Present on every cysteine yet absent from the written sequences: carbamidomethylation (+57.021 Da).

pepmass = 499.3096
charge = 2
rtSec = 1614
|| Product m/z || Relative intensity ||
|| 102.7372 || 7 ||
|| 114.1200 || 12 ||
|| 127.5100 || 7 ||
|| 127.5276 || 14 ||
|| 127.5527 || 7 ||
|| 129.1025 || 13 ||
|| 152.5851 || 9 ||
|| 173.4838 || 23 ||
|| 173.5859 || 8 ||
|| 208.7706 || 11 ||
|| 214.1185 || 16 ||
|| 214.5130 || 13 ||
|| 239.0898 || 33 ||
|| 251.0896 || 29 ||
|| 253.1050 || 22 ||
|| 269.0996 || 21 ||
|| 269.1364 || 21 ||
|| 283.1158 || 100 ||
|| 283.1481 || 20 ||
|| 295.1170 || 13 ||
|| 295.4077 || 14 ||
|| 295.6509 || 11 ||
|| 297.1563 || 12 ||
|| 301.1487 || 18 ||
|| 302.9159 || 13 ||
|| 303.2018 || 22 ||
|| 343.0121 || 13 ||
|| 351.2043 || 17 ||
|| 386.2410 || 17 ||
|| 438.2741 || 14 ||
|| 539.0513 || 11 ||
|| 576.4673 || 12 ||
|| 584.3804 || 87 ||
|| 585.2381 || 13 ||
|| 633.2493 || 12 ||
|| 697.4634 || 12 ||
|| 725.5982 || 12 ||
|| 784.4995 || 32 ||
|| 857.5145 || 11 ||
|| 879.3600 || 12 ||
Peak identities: [(584.3804, "y5"), (784.4995, "y7"), (303.2018, "y2"), (301.1487, "b4"), (214.1185, "b3"), (438.2741, "int(PALK(fo))"), (129.1025, "y1-H2O"), (697.4634, "y6")]
Leading candidate: GGVSLPALK(fo)K
Match confidence: 35%
Not ruled out: n/a
Observed mass: 996.605 Da

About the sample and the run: The biological source of the sample is Mus musculus. The sample: strain: BCL-1; material: B cell line cells; treatment: Siglec-E-Fc bait; extract: streptavidin-enriched biotinylated proteins; fraction: gel area 5. For digestion, trypsin was used. Acquired on Orbitrap Fusion with HCD.